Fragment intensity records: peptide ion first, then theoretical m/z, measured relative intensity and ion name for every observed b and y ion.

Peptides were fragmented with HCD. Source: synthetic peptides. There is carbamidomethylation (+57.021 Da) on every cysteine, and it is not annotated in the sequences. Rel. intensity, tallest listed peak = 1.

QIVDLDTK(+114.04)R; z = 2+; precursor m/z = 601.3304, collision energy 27
peak 175.12 / 0.24 y(1), peak 242.15 / 0.27 b(2), peak 341.22 / 0.06 b(3), peak 373.71 / 0.03 y(5)(2+), peak 417.26 / 0.21 y(2), peak 431.22 / 0.05 y(6)(2+), peak 456.25 / 0.05 b(4), peak 480.76 / 0.11 y(7)(2+), peak 518.30 / 0.23 y(3), peak 633.33 / 0.52 y(4)
peak 746.42 / 0.36 y(5), peak 861.44 / 0.76 y(6), peak 960.51 / 1.00 y(7), peak 1073.59 / 0.04 y(8)

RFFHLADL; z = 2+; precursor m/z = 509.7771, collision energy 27
peak 132.10 / 0.10 y(1), peak 247.13 / 0.14 y(2), peak 294.66 / 0.40 b(4)(2+), peak 304.18 / 0.02 b(2), peak 318.17 / 0.04 y(3), peak 351.20 / 0.49 b(5)(2+), peak 386.72 / 0.47 b(6)(2+), peak 431.25 / 0.03 y(4), peak 444.23 / 1.00 b(7)(2+), peak 451.25 / 0.08 b(3)
peak 568.31 / 0.04 y(5), peak 588.30 / 0.67 b(4), peak 701.39 / 0.18 b(5), peak 772.43 / 0.09 b(6), peak 887.45 / 0.08 b(7)

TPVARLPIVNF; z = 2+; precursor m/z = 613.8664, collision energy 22
peak 166.09 / 0.14 y(1), peak 199.11 / 0.10 b(2), peak 280.13 / 0.85 y(2), peak 298.18 / 0.10 b(3), peak 368.23 / 0.05 b(7)(2+), peak 369.21 / 0.04 b(4), peak 379.20 / 0.24 y(3), peak 424.77 / 0.14 b(8)(2+), peak 474.31 / 0.39 b(9)(2+), peak 492.28 / 0.02 y(4)
peak 514.82 / 0.04 y(9)(2+), peak 525.31 / 0.10 b(5), peak 531.33 / 0.93 b(10)(2+), peak 563.34 / 0.22 y(10)(2+), peak 589.33 / 0.26 y(5), peak 638.40 / 0.31 b(6), peak 702.42 / 0.06 y(6), peak 735.45 / 0.02 b(7), peak 848.54 / 0.48 b(8), peak 858.52 / 0.06 y(7)
peak 929.56 / 0.16 y(8), peak 947.60 / 1.00 b(9), peak 1028.63 / 0.14 y(9), peak 1061.65 / 0.10 b(10)

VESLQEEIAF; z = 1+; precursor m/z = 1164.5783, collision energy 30
peak 229.12 / 0.81 b(2), peak 237.12 / 0.09 y(2), peak 316.15 / 1.00 b(3), peak 429.23 / 0.35 b(4), peak 557.29 / 0.55 b(5), peak 686.34 / 0.90 b(6), peak 815.38 / 0.98 b(7), peak 928.46 / 0.16 b(8), peak 999.50 / 0.10 b(9)

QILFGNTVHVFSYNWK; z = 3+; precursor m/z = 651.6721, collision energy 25
peak 147.11 / 0.02 y(1), peak 242.15 / 0.14 b(2), peak 333.19 / 0.01 y(2), peak 355.23 / 0.04 b(3), peak 447.24 / 0.01 y(3), peak 540.77 / 0.13 y(8)(2+), peak 590.30 / 0.01 y(9)(2+), peak 640.82 / 0.05 y(10)(2+), peak 697.33 / 0.05 y(5), peak 697.85 / 0.07 y(11)(2+)
peak 726.36 / 0.97 y(12)(2+), peak 799.89 / 0.96 y(13)(2+), peak 844.40 / 0.14 y(6), peak 856.43 / 1.00 y(14)(2+), peak 912.98 / 0.04 y(15)(2+), peak 943.47 / 0.09 y(7), peak 1080.53 / 0.13 y(8)

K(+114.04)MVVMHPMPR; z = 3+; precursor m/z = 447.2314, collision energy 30
peak 175.12 / 0.04 y(1), peak 250.64 / 0.25 y(4)(2+), peak 272.17 / 0.13 y(2), peak 319.17 / 0.13 y(5)(2+), peak 374.19 / 0.02 b(2), peak 384.69 / 0.08 y(6)(2+), peak 403.21 / 0.06 y(3), peak 434.22 / 0.17 y(7)(2+), peak 473.25 / 0.03 b(3), peak 483.75 / 0.35 y(8)(2+)
peak 500.26 / 1.00 y(4), peak 549.27 / 0.26 y(9)(2+), peak 572.32 / 0.06 b(4), peak 637.32 / 0.16 y(5), peak 703.36 / 0.09 b(5), peak 768.36 / 0.13 y(6), peak 840.42 / 0.02 b(6), peak 867.43 / 0.08 y(7), peak 966.50 / 0.04 y(8), peak 1097.54 / 0.02 y(9)

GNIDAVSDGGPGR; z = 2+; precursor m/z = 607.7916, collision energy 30
peak 172.07 / 0.40 b(2), peak 175.12 / 0.02 y(1), peak 285.16 / 0.09 b(3), peak 329.19 / 0.05 y(3), peak 386.21 / 0.04 y(4), peak 400.18 / 0.07 b(4), peak 443.24 / 0.37 y(5), peak 471.22 / 0.10 b(5), peak 522.26 / 0.02 y(11)(2+), peak 558.26 / 0.15 y(6)
peak 570.29 / 0.06 b(6), peak 645.30 / 1.00 y(7), peak 744.36 / 0.52 y(8), peak 815.40 / 0.40 y(9), peak 930.43 / 0.71 y(10), peak 1043.51 / 0.07 y(11)

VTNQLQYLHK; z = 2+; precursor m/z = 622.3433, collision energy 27
peak 147.11 / 0.28 y(1), peak 201.12 / 0.41 b(2), peak 284.17 / 0.36 y(2), peak 315.17 / 0.05 b(3), peak 397.26 / 0.15 y(3), peak 443.22 / 0.19 b(4), peak 465.26 / 0.04 y(7)(2+), peak 522.29 / 1.00 y(8)(2+), peak 549.29 / 0.04 b(9)(2+), peak 556.31 / 0.16 b(5)
peak 560.32 / 0.40 y(4), peak 572.81 / 0.96 y(9)(2+), peak 684.37 / 0.04 b(6), peak 688.38 / 0.47 y(5), peak 801.46 / 0.69 y(6), peak 847.43 / 0.05 b(7), peak 929.52 / 0.33 y(7), peak 960.51 / 0.04 b(8), peak 1043.56 / 0.61 y(8), peak 1097.57 / 0.15 b(9)
peak 1144.61 / 0.13 y(9)

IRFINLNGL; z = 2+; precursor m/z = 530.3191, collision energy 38
peak 132.10 / 0.33 y(1), peak 189.12 / 0.27 y(2), peak 270.19 / 0.19 b(2), peak 303.17 / 0.03 y(3), peak 322.70 / 0.04 b(5)(2+), peak 379.24 / 0.03 b(6)(2+), peak 417.26 / 0.20 b(3), peak 464.77 / 0.05 b(8)(2+), peak 530.34 / 0.30 b(4), peak 644.39 / 1.00 b(5)
peak 757.47 / 0.21 b(6), peak 871.51 / 0.21 b(7), peak 928.54 / 0.09 b(8), peak 946.55 / 0.02 y(8)

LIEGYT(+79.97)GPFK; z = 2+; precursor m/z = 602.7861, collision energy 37
peak 147.11 / 0.51 y(1), peak 227.18 / 0.60 b(2), peak 294.18 / 0.08 y(2), peak 391.23 / 0.56 y(3), peak 448.26 / 1.00 y(4), peak 849.35 / 0.14 y(7), peak 978.40 / 0.11 y(8)

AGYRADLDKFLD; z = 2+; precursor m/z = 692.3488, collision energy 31
peak 129.07 / 0.02 b(2), peak 247.13 / 0.15 y(2), peak 394.20 / 0.06 y(3), peak 431.71 / 0.02 b(8)(2+), peak 448.23 / 0.04 b(4), peak 495.75 / 0.16 b(9)(2+), peak 519.27 / 0.03 b(5), peak 522.29 / 0.06 y(4), peak 546.79 / 0.03 y(9)(2+), peak 569.29 / 1.00 b(10)(2+)
peak 625.83 / 0.61 b(11)(2+), peak 634.29 / 0.21 b(6), peak 637.32 / 0.02 y(5), peak 656.83 / 0.01 y(11)(2+), peak 747.38 / 0.19 b(7), peak 750.40 / 0.02 y(6), peak 862.41 / 0.64 b(8), peak 990.50 / 0.37 b(9), peak 1137.57 / 0.06 b(10)

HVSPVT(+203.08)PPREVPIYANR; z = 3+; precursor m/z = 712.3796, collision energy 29
peak 175.12 / 0.02 y(1), peak 237.13 / 0.56 b(2), peak 324.17 / 0.08 b(3), peak 656.36 / 0.03 y(11)(2+), peak 906.49 / 0.22 y(14)(2+), peak 950.00 / 1.00 y(15)(2+), peak 999.54 / 0.16 y(16)(2+)